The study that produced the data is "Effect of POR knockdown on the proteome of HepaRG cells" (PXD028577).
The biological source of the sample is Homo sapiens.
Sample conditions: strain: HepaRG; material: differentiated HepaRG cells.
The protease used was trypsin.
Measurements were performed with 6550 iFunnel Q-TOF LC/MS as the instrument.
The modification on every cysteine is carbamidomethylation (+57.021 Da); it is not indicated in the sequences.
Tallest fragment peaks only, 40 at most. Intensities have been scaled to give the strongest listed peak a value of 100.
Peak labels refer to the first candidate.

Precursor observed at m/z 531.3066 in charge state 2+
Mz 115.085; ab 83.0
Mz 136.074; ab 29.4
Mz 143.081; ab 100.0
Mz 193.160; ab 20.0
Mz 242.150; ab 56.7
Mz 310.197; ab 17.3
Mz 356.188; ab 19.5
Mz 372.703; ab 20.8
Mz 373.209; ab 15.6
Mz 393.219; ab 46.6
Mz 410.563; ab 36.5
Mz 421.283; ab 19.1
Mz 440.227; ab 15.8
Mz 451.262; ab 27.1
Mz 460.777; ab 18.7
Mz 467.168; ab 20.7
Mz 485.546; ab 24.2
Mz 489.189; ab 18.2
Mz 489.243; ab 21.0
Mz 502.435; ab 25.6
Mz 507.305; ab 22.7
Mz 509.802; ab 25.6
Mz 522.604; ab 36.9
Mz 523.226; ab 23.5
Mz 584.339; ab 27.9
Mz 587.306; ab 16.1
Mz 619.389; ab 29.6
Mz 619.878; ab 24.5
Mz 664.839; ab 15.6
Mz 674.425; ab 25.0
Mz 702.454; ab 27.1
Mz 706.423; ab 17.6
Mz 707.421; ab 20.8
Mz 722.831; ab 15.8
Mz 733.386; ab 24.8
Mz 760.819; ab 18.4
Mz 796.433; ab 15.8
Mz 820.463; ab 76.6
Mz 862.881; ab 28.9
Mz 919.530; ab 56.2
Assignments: 393.219 [y(3)], 619.389 [y(5)], 310.197 [y(5)^2], 706.423 [y(6)], 820.463 [y(7)], 919.530 [y(8)], 143.081 [b(1)], 242.150 [b(2)], 356.188 [b(3)], 451.262 [y(8)-H2O^2], 115.085 [a(1)]
Possible sequences:
- (+43.01)-VVNSILAFR 0.85
- other 0.15
Elemental formula: C48H80N14O13 | Calculated monoisotopic mass: 1060.6029 Da | Mass error: -4.0 ppm | Intensity explained: 45% | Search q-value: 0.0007 | Protein match: Aminoacylase-1 (ACY1, Q03154) | Position in protein: 222-230